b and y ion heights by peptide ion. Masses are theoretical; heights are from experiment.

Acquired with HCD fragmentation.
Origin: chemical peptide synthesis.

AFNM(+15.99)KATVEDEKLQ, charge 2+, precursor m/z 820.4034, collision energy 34
147.076,829 y1
219.113,629 b2
260.160,889 y2
333.156,999 b3
388.255,649 y3
480.191,390 b4
517.298,380 y4
562.258,90 b10 2+
580.812,80 y10 2+
608.286,160 b5
632.325,250 y5
654.329,60 y11 2+
679.323,360 b6
690.827,20 b12 2+
711.351,70 y12 2+
747.369,170 b13 2+
761.368,240 y6
780.371,180 b7
784.885,20 y13 2+
860.436,130 y7
879.439,160 b8
961.484,270 y8
1008.482,90 b9
1032.521,290 y9
1123.509,140 b10
1160.616,200 y10
1252.551,180 b11
1307.651,20 y11
1380.646,40 b12
1421.694,20 y12

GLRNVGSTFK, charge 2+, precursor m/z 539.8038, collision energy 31
147.113,789 y1
171.113,30 b2
294.181,639 y2
327.214,80 b3
342.693,20 b7 2+
393.217,20 b8 2+
395.229,160 y3
441.257,70 b4
454.751,10 y8 2+
482.261,40 y4
539.282,999 y5
597.347,150 b6
638.351,60 y6
684.379,270 b7
752.394,110 y7
785.426,979 b8
908.495,20 y8
932.495,709 b9

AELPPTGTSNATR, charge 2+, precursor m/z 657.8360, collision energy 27
201.087,70 b2
314.171,30 b3
452.728,30 y9 2+
501.254,999 y10 2+
557.796,60 y11 2+
649.326,10 y6
706.348,20 y7
904.448,100 y9
1001.501,130 y10

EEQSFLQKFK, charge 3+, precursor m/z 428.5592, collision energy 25
147.113,93 y1
211.642,27 y3 2+
259.092,40 b2
275.671,53 y4 2+
294.181,120 y2
332.213,306 y5 2+
405.747,346 y6 2+
422.276,133 y3
449.263,999 y7 2+
513.293,240 y8 2+
550.335,186 y4
577.814,40 y9 2+
663.419,146 y5
810.487,27 y6
897.519,13 y7

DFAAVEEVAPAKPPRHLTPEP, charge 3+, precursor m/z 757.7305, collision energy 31
116.071,300 y1
263.103,829 b2
334.140,999 b3
342.166,230 y3
405.177,559 b4
443.214,50 y4
504.245,130 b5
522.285,30 y9 2+
586.333,20 y10 2+
633.288,50 b6
670.378,340 y12 2+
705.896,200 y13 2+
755.430,120 y14 2+
819.952,220 y15 2+
861.399,40 b8
884.473,619 y16 2+
914.989,30 b17 2+
934.007,470 y17 2+
946.510,40 y8
965.513,40 b18 2+
969.526,450 y18 2+
1005.044,390 y19 2+
1043.563,639 y9
1078.579,100 y20 2+
1171.658,40 y10
1339.748,210 y12
1410.785,30 y13

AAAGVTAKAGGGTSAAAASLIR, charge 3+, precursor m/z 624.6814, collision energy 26
143.081,190 b2
175.119,50 y1
214.119,120 b3
271.140,160 b4
288.203,60 y2
315.700,10 y6 2+
351.219,30 y7 2+
370.208,320 b5
371.216,30 b9 2+
386.737,20 y8 2+
401.287,70 y3
430.253,40 y9 2+
471.256,80 b6
488.319,290 y4
507.272,60 b13 2+
542.293,120 b7
550.788,140 b14 2+
559.356,539 y5
586.307,160 b15 2+
621.826,200 b16 2+
630.393,699 y6
657.344,90 b17 2+
665.875,110 y15 2+
670.388,20 b8
692.863,30 b18 2+
701.430,559 y7
741.425,20 b9
751.918,999 y17 2+
772.468,240 y8
798.447,20 b10
801.452,210 y18 2+
829.963,509 y19 2+
855.468,20 b11
859.500,170 y9
865.481,470 y20 2+
901.000,20 y21 2+
912.490,40 b12
960.547,20 y10
1013.537,60 b13
1074.590,20 y12
1100.569,40 b14
1131.612,30 y13
1171.607,30 b15
1202.649,40 y14

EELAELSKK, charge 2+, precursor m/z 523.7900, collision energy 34
147.113,160 y1
259.092,529 b2
275.208,180 y2
338.205,90 y6 2+
362.240,380 y3
372.177,60 b3
394.747,200 y7 2+
443.214,20 b4
459.269,30 y8 2+
475.324,440 y4
572.256,10 b5
604.366,599 y5
675.404,999 y6
788.488,569 y7
900.467,20 b8
917.530,60 y8

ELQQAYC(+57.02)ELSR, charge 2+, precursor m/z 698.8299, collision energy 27
175.119,60 y1
243.134,70 b2
262.151,200 y2
371.193,110 b3
375.235,110 y3
414.189,40 y6 2+
449.708,20 y7 2+
499.251,50 b4
504.278,180 y4
513.737,10 y8 2+
570.288,100 b5
577.767,150 y9 2+
634.309,30 y10 2+
664.308,569 y5
733.352,20 b6
827.372,999 y6
898.409,879 y7
1026.467,789 y8
1154.526,250 y9

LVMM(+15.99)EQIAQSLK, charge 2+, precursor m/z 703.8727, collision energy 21
147.113,80 y1
213.160,140 b2
260.197,40 y2
344.200,30 b3
347.229,150 y3
475.287,120 y4
491.236,60 b4
532.276,20 y9 2+
546.325,180 y5
597.797,999 y10 2+
620.278,70 b5
647.331,110 y11 2+
659.409,100 y6
748.337,60 b6
787.467,120 y7
861.421,120 b7
916.510,130 y8
932.458,90 b8
1060.517,90 b9
1063.545,60 y9
1147.549,20 b10
1194.586,220 y10
1260.633,20 b11

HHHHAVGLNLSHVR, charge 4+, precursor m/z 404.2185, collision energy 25
175.119,125 y1
206.127,125 y3 2+
249.643,125 y4 2+
274.187,166 y2
275.125,541 b2
306.185,42 y5 2+
310.644,250 b5 2+
360.178,125 b6 2+
363.206,83 y6 2+
388.689,208 b7 2+
401.563,333 y11 3+
411.246,583 y3
412.184,166 b3
445.231,291 b8 2+
447.250,166 y12 3+
448.259,250 y8 2+
492.936,166 y13 3+
497.793,208 y9 2+
498.278,708 y4
502.252,999 b9 2+
533.312,166 y10 2+
558.794,166 b10 2+
602.310,42 b11 2+
611.362,125 y5
725.405,125 y6
895.511,125 y8

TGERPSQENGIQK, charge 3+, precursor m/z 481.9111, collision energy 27
147.113,90 y1
159.076,220 b2
222.614,20 b4 2+
271.140,20 b5 2+
275.171,80 y2
288.119,20 b3
314.656,30 b6 2+
378.685,110 b7 2+
388.255,20 y3
443.207,100 b8 2+
444.220,80 b4
445.277,130 y4
500.228,20 b9 2+
500.757,20 y9 2+
528.739,40 b10 2+
559.320,140 y5
578.807,90 y10 2+
628.305,80 b6
643.328,430 y11 2+
649.310,10 b12 2+
671.839,999 y12 2+
688.362,150 y6
756.363,120 b7
816.421,10 y7
885.406,40 b8
1000.506,20 y9
1056.470,20 b10

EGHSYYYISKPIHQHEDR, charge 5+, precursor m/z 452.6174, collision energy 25
175.119,60 y1
278.627,10 y4 2+
290.146,70 y2
324.130,30 b3
342.657,10 y5 2+
344.505,70 y8 3+
387.204,60 y9 3+
411.186,170 y6 2+
416.214,260 y10 3+
419.188,40 y3
453.909,809 y11 3+
467.728,40 y7 2+
508.264,689 y12 3+
516.255,999 y8 2+
562.618,80 y13 3+
574.226,40 b5
580.302,130 y9 2+
623.818,759 y10 2+
680.360,130 y11 2+
684.306,70 y5
737.289,60 b6
761.892,10 y12 2+
821.365,60 y6
900.352,30 b7
1031.502,80 y8

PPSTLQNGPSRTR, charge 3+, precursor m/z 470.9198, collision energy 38
175.119,250 y1
195.113,50 b2
276.167,120 y2
308.680,20 y5 2+
337.191,30 y6 2+
383.193,20 b4
394.212,60 y7 2+
458.241,90 y8 2+
496.277,20 b5
514.783,140 y9 2+
565.307,300 y10 2+
568.296,210 b11 2+
608.823,839 y11 2+
616.353,30 y5
657.350,999 y12 2+
673.374,40 y6
787.417,40 y7
915.476,40 y8
1028.560,20 y9

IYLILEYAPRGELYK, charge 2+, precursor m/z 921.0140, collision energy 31
147.113,80 y1
277.155,999 b2
310.176,100 y2
390.239,839 b3
423.260,30 y3
503.323,210 b4
609.324,30 y5
613.314,40 y10 2+
616.407,30 b5
669.856,140 y11 2+
726.398,140 y12 2+
745.449,40 b6
782.940,190 y13 2+
862.478,330 y7
864.472,80 y14 2+
933.515,280 y8
1096.579,539 y9
1225.621,579 y10
1338.705,779 y11
1418.768,70 b12
1451.789,280 y12
1531.852,50 b13
1564.873,130 y13
1694.915,30 b14